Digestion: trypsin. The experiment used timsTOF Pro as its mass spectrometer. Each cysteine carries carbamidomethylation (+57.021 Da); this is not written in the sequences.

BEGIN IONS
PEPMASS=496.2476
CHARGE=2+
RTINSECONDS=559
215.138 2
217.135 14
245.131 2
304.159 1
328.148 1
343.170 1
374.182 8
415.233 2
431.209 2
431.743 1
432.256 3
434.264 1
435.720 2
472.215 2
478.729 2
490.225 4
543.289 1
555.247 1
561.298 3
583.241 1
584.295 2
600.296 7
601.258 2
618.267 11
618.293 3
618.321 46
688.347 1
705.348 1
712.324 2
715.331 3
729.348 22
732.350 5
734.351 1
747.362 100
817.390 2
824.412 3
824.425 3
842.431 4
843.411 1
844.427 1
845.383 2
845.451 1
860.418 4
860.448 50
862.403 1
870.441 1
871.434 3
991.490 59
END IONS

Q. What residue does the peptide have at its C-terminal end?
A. K = lysine.

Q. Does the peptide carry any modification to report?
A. Negative.

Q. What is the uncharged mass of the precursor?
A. Applying (m/z − 1.00728) × 2 yields 990.481 Da.

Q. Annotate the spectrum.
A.
y3: 432.256
y4: 561.298
y5: 618.321
y6: 747.362
y6++: 374.182
y7: 860.448
b2: 245.131
b7: 845.383
y3-NH3: 415.233
y4-H2O: 543.289
y6-H2O: 729.348
y7-H2O: 842.431
y7-NH3: 843.411
a2: 217.135
a7: 817.390
p: 991.490
internal GER: 343.170
internal EGER: 472.215

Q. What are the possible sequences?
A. MLEGEREK (99%)

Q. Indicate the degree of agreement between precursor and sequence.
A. The calculated m/z equals 496.2475; accordingly, the error equals +0.2 ppm.

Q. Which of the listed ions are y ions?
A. y3, y4, y5, y6 and y7.